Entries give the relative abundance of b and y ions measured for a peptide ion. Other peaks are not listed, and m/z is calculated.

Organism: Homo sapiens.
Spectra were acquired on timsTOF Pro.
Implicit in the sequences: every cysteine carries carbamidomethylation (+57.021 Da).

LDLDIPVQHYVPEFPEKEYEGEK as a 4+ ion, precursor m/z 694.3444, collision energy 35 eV
333.177|74.5(y3+) 462.219|49.7(y4+) 554.761|97.4(y9++) 625.283|32.7(y5+)
628.296|41.2(y10++) 741.343|65.4(y12++) 754.325|76.5(y6+) 882.420|54.9(y7+)
940.939|52.9(y15++) 1004.968|50.3(y16++) 1103.029|90.9(y18++) 1108.516|46.4(y9+)
1384.627|72.6(y11+) 1481.679|100.0(y12+)

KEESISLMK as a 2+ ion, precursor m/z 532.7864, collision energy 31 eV
278.153|76.3(y2+) 474.219|22.5(b4+) 478.269|36.3(y4+) 587.304|30.0(b5+)
591.353|51.7(y5+) 674.336|24.6(b6+) 678.385|38.7(y6+) 787.420|37.9(b7+)
807.428|19.2(y7+) 918.460|45.0(b8+) 936.471|100.0(y8+)

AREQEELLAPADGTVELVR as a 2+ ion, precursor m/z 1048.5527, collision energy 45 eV
614.289|35.8(b5+) 743.332|21.2(b6+) 773.452|79.5(y7+) 969.500|47.0(b8+)
1040.537|67.5(b9+) 1056.568|100.0(y10+) 1323.654|31.8(b12+)

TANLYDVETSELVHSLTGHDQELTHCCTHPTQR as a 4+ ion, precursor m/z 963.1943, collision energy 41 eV
287.135|77.2(b3+) 400.219|100.0(b4+) 501.278|72.4(y4+) 563.282|7.6(b5+)
598.756|72.4(y9++) 638.337|59.3(y5+) 678.309|22.8(b6+) 777.378|36.5(b7+)
899.415|6.2(y7+) 988.926|64.2(y16++) 1139.508|65.5(y19++) 1257.572|68.9(y21++)

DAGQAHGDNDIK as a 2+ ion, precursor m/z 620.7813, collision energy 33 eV
260.197|95.8(y2+) 580.247|88.1(b6+) 661.315|40.7(y6+) 798.374|78.0(y7+)
869.411|65.2(y8+) 981.366|62.7(b10+) 1054.491|37.3(y10+) 1094.450|100.0(b11+)

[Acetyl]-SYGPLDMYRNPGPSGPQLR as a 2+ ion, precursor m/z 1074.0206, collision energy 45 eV
560.271|72.1(b5+) 570.336|100.0(y5+) 675.298|32.9(b6+) 754.421|60.3(y7+)
806.339|38.5(b7+) 908.495|47.2(y9+) 969.402|39.1(b8+) 1022.538|44.1(y10+)

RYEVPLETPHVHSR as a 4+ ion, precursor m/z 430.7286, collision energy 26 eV
320.172|16.3(b2+) 366.699|45.3(y6++) 417.222|55.2(y7++) 449.214|83.2(b3+)
481.744|90.1(y8++) 498.278|52.3(y4+) 538.286|37.2(y9++) 548.283|35.5(b4+)
586.812|64.6(y10++) 635.337|36.0(y5+) 636.346|33.1(y11++) 732.390|69.8(y6+)
758.420|60.4(b6+) 833.438|100.0(y7+) 962.480|48.3(y8+) 1075.564|37.2(y9+)

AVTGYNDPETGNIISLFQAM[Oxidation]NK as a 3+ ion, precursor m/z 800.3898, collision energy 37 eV
272.160|74.5(b3+) 329.182|48.3(b4+) 477.739|53.7(y8++) 479.228|47.0(y4+)
606.288|85.9(b6+) 607.287|55.7(y5+) 721.315|63.1(b7+) 754.355|100.0(y6+)
818.368|14.8(b8+) 839.927|53.7(y15++) 867.439|26.2(y7+) 954.462|48.3(y17++)
954.471|49.0(y8+) 1067.555|45.6(y9+) 1105.480|32.9(b11+) 1219.523|83.2(b12+)
1332.607|8.1(b13+)

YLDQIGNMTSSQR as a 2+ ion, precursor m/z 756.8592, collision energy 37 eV
390.210|33.5(y3+) 392.182|32.6(b3+) 477.242|33.9(y4+) 520.240|71.8(b4+)
578.289|44.9(y5+) 633.324|35.7(b5+) 690.346|44.0(b6+) 709.330|71.4(y6+)
804.389|54.2(b7+) 823.373|28.2(y7+) 880.394|100.0(y8+) 993.478|11.9(y9+)
1036.477|31.3(b9+) 1121.537|27.8(y10+) 1236.564|20.3(y11+) 1349.648|46.3(y12+)

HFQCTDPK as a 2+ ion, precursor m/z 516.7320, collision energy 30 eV
285.135|95.6(b2+) 413.193|63.4(b3+) 620.271|75.0(y5+) 674.271|92.9(b5+)
748.329|100.0(y6+) 789.298|59.8(b6+) 895.398|47.3(y7+)

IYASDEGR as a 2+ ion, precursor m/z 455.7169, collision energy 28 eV
232.140|37.4(y2+) 277.155|35.8(b2+) 361.183|52.5(y3+) 476.210|27.2(y4+)
563.242|38.9(y5+) 634.279|100.0(y6+) 797.342|29.2(y7+)

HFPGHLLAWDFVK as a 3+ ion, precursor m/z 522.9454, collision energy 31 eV
285.135|100.0(b2+) 288.638|56.5(b5++) 393.250|29.6(y3+) 439.209|75.0(b4+)
576.268|47.7(b5+) 587.793|50.9(b10++) 694.356|21.3(y5+) 765.393|45.8(y6+)
802.436|39.4(b7+) 878.477|45.4(y7+) 991.561|20.4(y8+)